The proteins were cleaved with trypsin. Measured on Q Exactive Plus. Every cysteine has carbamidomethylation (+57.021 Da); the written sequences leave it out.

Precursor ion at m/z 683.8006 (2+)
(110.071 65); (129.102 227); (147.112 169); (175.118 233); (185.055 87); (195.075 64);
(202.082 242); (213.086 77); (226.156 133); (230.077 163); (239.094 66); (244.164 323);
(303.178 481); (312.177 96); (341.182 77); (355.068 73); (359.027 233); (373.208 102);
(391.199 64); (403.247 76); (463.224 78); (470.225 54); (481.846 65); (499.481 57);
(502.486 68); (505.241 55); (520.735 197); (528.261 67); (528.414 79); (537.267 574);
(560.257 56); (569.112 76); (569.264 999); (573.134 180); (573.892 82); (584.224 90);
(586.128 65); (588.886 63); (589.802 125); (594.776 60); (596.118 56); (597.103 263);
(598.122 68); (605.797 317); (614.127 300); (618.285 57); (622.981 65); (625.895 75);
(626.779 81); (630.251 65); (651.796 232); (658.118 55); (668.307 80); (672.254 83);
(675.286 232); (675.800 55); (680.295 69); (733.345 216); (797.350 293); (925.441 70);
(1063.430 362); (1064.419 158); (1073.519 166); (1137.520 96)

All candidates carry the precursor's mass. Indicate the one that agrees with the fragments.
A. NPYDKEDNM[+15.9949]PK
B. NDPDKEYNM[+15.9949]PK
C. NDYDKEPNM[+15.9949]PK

Candidate B, NDPDKEYNM[+15.9949]PK. The number of matched b and y ions is 6 for A, 13 for B and 8 for C.

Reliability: near certain, 99%
Peak annotations: y1 = 147.112 | y2 = 244.164 | y3 = 391.199 | y4 = 505.241 | y5 = 668.307 | y6 = 797.350 | y7 = 925.441 | y7^2 = 463.224 | y8^2 = 520.735 | y9 = 1137.520 | y9^2 = 569.264 | y10^2 = 626.779 | b2 = 230.077 | y1-H2O = 129.102 | y2-H2O = 226.156 | y6-CH4SO = 733.345 | y9-CH4SO = 1073.519 | y9-CH4SO^2 = 537.267 | y9-H2O^2 = 560.257 | y10-CH4SO^2 = 594.776 | a2 = 202.082 | precursor-CH4SO^2 = 651.796 | precursor-NH3^2 = 675.286 | int(PDK) = 341.182 | int(PDKE) = 470.225